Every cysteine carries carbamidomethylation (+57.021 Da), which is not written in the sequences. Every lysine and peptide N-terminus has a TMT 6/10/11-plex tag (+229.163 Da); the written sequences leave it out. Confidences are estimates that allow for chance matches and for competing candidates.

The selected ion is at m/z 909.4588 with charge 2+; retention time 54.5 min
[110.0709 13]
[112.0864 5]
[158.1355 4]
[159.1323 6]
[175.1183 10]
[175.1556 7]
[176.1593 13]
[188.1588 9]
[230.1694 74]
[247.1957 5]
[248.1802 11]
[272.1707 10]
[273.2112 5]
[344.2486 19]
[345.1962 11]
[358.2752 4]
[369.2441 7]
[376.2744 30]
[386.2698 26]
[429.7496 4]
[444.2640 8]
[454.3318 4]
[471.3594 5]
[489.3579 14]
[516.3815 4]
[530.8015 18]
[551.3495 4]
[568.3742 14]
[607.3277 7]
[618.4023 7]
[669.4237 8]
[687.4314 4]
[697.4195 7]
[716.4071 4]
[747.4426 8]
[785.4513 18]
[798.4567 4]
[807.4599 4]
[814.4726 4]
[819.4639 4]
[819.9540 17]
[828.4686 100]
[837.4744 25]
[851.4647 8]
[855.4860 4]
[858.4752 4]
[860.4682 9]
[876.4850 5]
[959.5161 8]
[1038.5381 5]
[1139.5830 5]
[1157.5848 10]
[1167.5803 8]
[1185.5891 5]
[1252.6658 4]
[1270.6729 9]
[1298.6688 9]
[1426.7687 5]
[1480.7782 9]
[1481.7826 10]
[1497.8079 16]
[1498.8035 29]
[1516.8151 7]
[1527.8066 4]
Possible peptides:
- RIS[Phospho]EM[Oxidation]EEELK | 99%
Chemical formula: C68[13C]8H131N16[15N]2O28PS
Monoisotopic mass: 1816.9048 Da
Error: -0.9 ppm
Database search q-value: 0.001
Protein: Protein phosphatase 1 regulatory subunit 12A (PPP1R12A, O14974)
Residues: 993-1002
Precursor neutral mass: 1816.903 Da
Order taken from the database: I2-M5
Assigned peaks: y1 376.2744; y2 489.3579; y3 618.4023; y4 747.4426; y5 876.4850; b1 386.2698; y5-18 858.4752; y6-64 959.5161; b3-98 568.3742; b4-98 697.4195; a1 358.2752; a2 471.3594; precursor-98^2 860.4682; imm. R-17 112.0864; cleaved tag 230.1694

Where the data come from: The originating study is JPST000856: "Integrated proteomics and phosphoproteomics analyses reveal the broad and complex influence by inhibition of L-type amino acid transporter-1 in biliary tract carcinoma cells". The sample was prepared from Homo sapiens. Sample conditions: strain: KKU-100; material: biliary tract cancer cells; extract: IMAC phosphopeptide enrichment. Digest: trypsin. These spectra were measured on Q Exactive.